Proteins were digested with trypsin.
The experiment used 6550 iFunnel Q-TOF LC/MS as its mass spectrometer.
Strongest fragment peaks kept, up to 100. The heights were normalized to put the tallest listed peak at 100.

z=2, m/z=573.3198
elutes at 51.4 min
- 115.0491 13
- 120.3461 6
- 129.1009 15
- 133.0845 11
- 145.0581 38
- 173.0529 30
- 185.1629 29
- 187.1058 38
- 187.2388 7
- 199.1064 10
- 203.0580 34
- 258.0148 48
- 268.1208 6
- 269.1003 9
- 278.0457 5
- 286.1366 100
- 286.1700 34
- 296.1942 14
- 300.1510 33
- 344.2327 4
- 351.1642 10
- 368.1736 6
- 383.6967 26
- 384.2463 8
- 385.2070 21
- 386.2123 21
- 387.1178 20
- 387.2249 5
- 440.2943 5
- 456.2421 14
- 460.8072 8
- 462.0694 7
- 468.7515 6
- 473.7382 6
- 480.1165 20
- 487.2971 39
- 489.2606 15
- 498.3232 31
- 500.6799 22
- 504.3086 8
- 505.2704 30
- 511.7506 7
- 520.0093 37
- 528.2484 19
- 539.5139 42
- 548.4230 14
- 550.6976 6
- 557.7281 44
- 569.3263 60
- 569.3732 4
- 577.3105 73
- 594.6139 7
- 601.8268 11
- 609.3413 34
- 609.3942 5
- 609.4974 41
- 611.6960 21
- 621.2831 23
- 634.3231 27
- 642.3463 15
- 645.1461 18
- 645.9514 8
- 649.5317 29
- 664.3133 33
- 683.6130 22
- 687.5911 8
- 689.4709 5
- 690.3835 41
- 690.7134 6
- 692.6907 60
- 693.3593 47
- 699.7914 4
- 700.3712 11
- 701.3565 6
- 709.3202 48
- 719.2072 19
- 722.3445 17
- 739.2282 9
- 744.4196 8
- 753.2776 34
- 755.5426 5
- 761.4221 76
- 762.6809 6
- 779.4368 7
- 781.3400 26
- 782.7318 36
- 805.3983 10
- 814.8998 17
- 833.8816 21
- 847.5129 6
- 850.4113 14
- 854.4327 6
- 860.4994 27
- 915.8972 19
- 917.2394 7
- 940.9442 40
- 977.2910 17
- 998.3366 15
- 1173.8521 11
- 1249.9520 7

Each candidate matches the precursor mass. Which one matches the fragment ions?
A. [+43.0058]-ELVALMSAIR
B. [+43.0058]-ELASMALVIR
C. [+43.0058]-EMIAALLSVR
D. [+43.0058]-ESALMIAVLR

The answer is [+43.0058]-ELVALMSAIR, option A. The counts of b and y ions that match are 11 for A, 4 for B, 2 for C and 2 for D.

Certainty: very likely, 90%
Peaks accounted for: 286.1366 b2 | 761.4221 y7 | 577.3105 y5 | 569.3263 b5 | 690.3835 y6 | 487.2971 y9++ | 145.0581 a1 | 173.0529 b1 | 860.4994 y8 | 385.2070 b3 | 456.2421 b4 | 700.3712 b6 | 744.4196 y7-NH3